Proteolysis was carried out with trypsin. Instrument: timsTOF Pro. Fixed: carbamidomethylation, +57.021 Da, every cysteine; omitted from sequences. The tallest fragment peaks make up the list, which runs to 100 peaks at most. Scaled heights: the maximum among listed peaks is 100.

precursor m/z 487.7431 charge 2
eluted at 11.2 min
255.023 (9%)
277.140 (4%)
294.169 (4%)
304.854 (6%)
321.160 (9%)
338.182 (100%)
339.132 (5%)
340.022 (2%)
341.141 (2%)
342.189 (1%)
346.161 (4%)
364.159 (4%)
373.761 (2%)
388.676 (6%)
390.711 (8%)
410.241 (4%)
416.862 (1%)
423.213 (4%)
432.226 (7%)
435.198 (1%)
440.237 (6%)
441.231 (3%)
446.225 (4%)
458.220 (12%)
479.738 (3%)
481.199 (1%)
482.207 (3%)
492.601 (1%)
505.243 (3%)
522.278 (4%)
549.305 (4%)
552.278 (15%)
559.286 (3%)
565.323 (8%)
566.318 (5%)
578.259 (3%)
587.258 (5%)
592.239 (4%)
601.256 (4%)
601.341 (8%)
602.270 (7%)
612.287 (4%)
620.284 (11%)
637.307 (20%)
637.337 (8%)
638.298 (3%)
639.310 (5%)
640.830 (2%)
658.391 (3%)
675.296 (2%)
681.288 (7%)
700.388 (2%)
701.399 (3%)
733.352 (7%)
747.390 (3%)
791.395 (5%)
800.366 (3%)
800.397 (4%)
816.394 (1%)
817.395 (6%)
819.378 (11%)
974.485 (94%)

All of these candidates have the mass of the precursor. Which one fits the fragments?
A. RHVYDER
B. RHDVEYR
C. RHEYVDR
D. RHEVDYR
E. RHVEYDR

D (RHEVDYR).

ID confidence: secure, 98%
Fragment matches: b2-NH3 (277.140), b2 (294.169), y2-NH3 (321.160), y2 (338.182), b3 (423.213), y3-H2O (435.198), b4-NH3 (505.243), b4 (522.278), y4 (552.278), b5-NH3 (620.284), b5 (637.307), b6 (800.366), precursor (974.485)